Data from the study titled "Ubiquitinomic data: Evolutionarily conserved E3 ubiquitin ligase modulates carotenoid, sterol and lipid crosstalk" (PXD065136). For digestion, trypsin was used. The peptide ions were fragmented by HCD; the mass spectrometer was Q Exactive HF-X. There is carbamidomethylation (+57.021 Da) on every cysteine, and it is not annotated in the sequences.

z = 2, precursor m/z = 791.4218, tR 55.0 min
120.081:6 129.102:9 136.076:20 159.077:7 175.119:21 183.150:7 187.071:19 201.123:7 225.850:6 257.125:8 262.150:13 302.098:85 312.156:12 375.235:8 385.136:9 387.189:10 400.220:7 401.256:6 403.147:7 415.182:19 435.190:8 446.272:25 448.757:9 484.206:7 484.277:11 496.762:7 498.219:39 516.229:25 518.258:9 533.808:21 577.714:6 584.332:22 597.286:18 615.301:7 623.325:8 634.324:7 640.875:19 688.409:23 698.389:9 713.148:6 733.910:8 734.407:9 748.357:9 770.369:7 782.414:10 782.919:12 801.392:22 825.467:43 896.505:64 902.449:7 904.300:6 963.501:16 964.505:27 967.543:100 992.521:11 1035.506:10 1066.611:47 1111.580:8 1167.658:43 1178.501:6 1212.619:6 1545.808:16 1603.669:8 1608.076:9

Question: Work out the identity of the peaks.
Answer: 175.12 is y1 +R, 262.15 is y2 +S, 375.24 is y3 +L, 446.27 is y4 +A, 688.41 is y5 +K[GG], 825.47 is y6 +H, 896.51 is y7 +A, 448.76 is y7^2, 967.54 is y8 +A, 484.28 is y8^2, 1066.61 is y9 +V, 533.81 is y9^2, 1167.66 is y10 +T, 584.33 is y10^2, 640.88 is y11^2 +L, 698.39 is y12^2 +D, 733.91 is y13^2 +A, 187.07 is b2 +DA, 302.10 is b3 +D, 415.18 is b4 +L, 516.23 is b5 +T, 615.30 is b6 +V, 498.22 is b5-18, 597.29 is b6-18, 159.08 is a2, 387.19 is a4, 782.41 is parent-18^2, 201.12 is int(TV), 734.41 is y13^2 iso1, 782.92 is parent-18^2 iso1

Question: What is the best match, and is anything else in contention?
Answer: DADLTVAAHK[GG]ALSR [0.99]

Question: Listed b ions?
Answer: b2, b3, b4, b5 and b6.

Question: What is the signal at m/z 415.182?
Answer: m/z 415.182 represents b4, namely the first 4 residues (DADL), charge 1+.